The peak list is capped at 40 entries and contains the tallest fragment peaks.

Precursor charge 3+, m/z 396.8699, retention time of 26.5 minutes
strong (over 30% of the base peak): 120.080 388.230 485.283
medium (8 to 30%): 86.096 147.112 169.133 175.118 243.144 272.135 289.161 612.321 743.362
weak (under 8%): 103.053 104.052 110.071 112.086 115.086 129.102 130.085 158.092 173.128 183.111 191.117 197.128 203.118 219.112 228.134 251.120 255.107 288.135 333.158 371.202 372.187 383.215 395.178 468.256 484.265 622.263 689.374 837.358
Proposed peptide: LNAFMGATHAR (prob. 99%)
Calculated mass: 1187.5870 Da
Error: +0.8 ppm
Explained intensity: 48%
Backbone bonds with an ion: 6 of 10
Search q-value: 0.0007
Source protein: Glutamine-dependent NAD(+) synthetase (At1g55090, Q9C723)
Observed mass: 1187.588 Da
Order not fixed by the main ion series: L1-N2, A3-F4, G6-A7, H9-A10
Annotation: 86.096 (imm. L/I), 104.052 (imm. M), 110.071 (imm. H), 112.086 (imm. R-NH3), 120.080 (imm. F), 158.092 (y1-NH3), 175.118 (y1), 191.117 (int AF-CO), 219.112 (int AF), 228.134 (b2), 333.158 (int NAF), 372.187 (y7++), 383.215 (y3), 484.265 (y4), 612.321 (y6), 743.362 (y7)

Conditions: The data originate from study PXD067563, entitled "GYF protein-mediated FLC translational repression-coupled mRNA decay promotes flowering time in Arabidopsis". Species: Arabidopsis thaliana. Conditions of this sample: material: seedlings; time: 1 week old; genotype: gyf-1 complemented with pGYF1-GYF1-GFP; treatment: GFP-Trap pull-down; extract: GFP-Trap immunoprecipitate, on-bead digest. The peptides come from proteins digested with trypsin. The spectra come from Orbitrap Eclipse, and fragmentation was by HCD.